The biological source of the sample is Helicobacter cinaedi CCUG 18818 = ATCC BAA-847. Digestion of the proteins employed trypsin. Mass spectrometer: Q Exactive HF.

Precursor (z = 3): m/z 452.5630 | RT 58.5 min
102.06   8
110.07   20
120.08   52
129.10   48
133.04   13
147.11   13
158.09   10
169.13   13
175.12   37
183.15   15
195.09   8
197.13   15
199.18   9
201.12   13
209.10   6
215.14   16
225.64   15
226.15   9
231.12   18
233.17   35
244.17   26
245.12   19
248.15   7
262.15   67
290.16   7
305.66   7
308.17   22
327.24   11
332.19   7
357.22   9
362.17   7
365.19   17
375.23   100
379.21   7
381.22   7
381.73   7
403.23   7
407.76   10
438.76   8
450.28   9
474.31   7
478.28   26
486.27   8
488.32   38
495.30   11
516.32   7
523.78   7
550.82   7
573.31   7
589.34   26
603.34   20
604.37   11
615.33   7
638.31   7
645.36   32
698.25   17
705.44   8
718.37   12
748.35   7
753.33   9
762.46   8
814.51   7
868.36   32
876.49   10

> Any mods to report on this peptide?
Yes, this peptide has carbamidomethylation on C6.

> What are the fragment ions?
{"175.12": "y1", "262.15": "y2", "375.23": "y3", "488.32": "y4", "603.34": "y5", "718.37": "y6", "308.17": "b3", "365.19": "b4", "478.28": "b5", "638.31": "b6", "753.33": "b7", "868.36": "b8", "158.09": "y1-NH3", "245.12": "y2-NH3", "357.22": "y3-H2O", "290.16": "b3-H2O", "450.28": "a5", "195.09": "int HG", "201.12": "int IS", "209.10": "int AH", "379.21": "int AHGL", "110.07": "Imm-H", "133.04": "Imm-C(cam)"}

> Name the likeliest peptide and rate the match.
VAHGLC(+57.02)DDLISR, 99%